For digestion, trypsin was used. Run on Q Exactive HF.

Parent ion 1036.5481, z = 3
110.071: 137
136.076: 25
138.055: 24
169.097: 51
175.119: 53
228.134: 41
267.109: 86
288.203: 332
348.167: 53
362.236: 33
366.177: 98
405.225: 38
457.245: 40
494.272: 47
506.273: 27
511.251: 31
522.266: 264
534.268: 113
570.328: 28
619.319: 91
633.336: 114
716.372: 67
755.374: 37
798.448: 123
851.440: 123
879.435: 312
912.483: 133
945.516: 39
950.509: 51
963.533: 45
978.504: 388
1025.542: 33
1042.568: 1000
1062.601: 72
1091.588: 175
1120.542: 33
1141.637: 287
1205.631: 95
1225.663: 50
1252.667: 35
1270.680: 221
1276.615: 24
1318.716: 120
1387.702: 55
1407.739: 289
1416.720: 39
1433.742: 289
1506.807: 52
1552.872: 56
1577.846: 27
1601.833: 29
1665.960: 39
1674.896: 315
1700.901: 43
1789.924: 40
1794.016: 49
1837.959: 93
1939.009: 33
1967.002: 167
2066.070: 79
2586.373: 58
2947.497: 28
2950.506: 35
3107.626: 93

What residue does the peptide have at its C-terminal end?
Arginine [R].

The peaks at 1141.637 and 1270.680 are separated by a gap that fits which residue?
The two peaks differ by 129.043; this matches glutamate (E), residue mass 129.043.

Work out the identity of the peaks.
y1 175.12; y2 288.20; y7 798.45; y8 945.52; y9 1042.57; y10 1141.64; y11 1270.68; y12 1407.74; y13 1506.81; y14 1577.85; y15 1674.90; y16 1789.92; y23 2586.37; b1 362.24; b2 522.27; b3 619.32; b4 716.37; b5 879.44; b6 978.50; b7 1091.59; b8 1205.63; b9 1318.72; b10 1433.74; b12 1601.83; b13 1700.90; b14 1837.96; b15 1967.00; b16 2066.07; y9-NH3 1025.54; y11-H2O 1252.67; b10-NH3 1416.72; a2 494.27; a5 851.44; a6 950.51; a15 1939.01; precursor 3107.63; PA internal 169.10; IN internal 228.13; HE internal 267.11; VHE-H2O internal 348.17; VHE internal 366.18; PAVH internal 405.23; PPYV internal 457.25; PANID internal 511.25; PAVHE internal 534.27; PPYVI internal 570.33; PAVHEV internal 633.34; immonium H 110.07; immonium Y 136.08

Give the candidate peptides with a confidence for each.
[TMTpro]-GC[Carbamidomethyl]PPYVINLDPAVHEVPFPANIDIR [confident, 99%]

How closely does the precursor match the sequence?
The theoretical m/z is 1036.5484, which gives an error of -0.3 ppm.